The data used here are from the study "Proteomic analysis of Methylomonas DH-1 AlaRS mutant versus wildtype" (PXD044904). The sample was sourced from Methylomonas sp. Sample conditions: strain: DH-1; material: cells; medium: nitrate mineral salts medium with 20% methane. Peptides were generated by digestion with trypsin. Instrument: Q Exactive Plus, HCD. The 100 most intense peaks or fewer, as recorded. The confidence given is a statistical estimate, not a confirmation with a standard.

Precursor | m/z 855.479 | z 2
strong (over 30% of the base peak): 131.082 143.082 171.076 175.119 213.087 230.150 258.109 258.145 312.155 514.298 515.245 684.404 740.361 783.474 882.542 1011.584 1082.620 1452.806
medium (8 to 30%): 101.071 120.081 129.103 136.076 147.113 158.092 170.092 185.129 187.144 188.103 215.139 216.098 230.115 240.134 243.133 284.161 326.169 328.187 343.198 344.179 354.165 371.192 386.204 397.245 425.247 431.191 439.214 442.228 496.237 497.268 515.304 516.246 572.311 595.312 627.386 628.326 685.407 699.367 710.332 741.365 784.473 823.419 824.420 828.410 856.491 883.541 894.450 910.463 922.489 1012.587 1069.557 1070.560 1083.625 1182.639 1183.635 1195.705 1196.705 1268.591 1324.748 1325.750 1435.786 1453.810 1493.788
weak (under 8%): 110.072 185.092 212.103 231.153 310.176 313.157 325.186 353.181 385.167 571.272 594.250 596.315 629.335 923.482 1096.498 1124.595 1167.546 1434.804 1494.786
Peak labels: y1 +R (175.119); y4 +PLE (514.298); y5 +I (627.386); y6 +G (684.404); y7 +V (783.474); y8 +V (882.542); y9 +E (1011.584); y10 +A (1082.620); y11 +L (1195.705); y12 +E (1324.748); y13 +Q (1452.806); b2 +[Carbamidomethyl]-TV (258.145); b3 +Q (386.204); b4 +E (515.245); b5 +L (628.326); b6 +A (699.367); b7 +E (828.410); y1-NH3 (158.092); y4-NH3 (497.268); y13-H2O (1434.804); y13-NH3 (1435.786); b2-H2O (240.134); a1 (131.082); a2 (230.150); int(LA) (185.129); int(EL-CO) (215.139); int(QE-CO) (230.115); int(EL) (243.133); int(QE) (258.109); int(EVV-H2O) (310.176); int(EVV) (328.187); int(QEL-H2O) (353.181); int(QEL) (371.192); int(QELA) (442.228); Q immonium (101.071); a2 isotope (231.153); y4 isotope (515.304); b4 isotope (516.246); b5 isotope (629.335); y6 isotope (685.407); y7 isotope (784.473); y8 isotope (883.541); y9 isotope (1012.587); y10 isotope (1083.625); y11 isotope (1196.705); y12 isotope (1325.750); y13 isotope (1453.810)
Candidate peptides:
#1 [Carbamidomethyl]-TVQELAEVVGIPLER: medium, 70%